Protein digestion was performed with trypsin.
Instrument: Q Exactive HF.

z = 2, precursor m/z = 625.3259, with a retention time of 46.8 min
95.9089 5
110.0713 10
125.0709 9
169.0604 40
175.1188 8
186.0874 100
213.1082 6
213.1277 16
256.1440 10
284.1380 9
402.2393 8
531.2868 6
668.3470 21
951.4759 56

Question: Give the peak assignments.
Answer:
b2	186.0874
y7	951.4759
b2-NH3	169.0604
y5	668.3470
imm H	110.0713
internal-PW-CO	256.1440
internal-PW	284.1380
y1	175.1188
y4	531.2868

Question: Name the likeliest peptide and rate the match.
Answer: GQIPWHENIR - near certain, 99%

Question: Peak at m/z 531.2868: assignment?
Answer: The peak at m/z 531.2868 is y4: the last 4 residues (ENIR), charge 1+.

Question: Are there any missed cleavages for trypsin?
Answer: Missed sites: 0.

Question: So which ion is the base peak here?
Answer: Peak at m/z 186.0874, assigned b2: the first 2 residues (GQ), charge 1+.